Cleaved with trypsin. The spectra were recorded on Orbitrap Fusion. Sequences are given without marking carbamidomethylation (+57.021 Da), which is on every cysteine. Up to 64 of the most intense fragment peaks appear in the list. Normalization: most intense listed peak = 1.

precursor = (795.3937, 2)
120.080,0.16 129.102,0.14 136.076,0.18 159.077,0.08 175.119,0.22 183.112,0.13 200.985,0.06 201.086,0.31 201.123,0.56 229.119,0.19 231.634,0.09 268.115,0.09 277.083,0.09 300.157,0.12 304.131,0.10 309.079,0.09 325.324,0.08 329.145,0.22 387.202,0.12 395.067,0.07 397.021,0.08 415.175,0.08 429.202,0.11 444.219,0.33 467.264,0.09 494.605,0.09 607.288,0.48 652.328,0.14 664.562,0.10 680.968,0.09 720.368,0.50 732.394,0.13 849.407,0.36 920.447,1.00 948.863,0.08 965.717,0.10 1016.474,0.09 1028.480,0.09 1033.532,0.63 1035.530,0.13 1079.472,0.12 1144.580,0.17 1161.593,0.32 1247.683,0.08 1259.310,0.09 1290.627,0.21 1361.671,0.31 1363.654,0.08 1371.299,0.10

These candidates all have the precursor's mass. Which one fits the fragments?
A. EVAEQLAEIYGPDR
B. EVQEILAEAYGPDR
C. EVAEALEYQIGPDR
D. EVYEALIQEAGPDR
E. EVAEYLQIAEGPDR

A, peptide EVAEQLAEIYGPDR.

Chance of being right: 0.99
Fragment ions: 175.119: y1 | 387.202: y3 | 444.219: y4 | 607.288: y5 | 720.368: y6 | 849.407: y7 | 920.447: y8 | 1033.532: y9 | 1161.593: y10 | 1290.627: y11 | 1361.671: y12 | 229.119: b2 | 300.157: b3 | 429.202: b4 | 1144.580: y10-NH3 | 652.328: b6-H2O | 201.123: a2 | 201.086: internal AE | 329.145: internal AEQ | 136.076: Imm-Y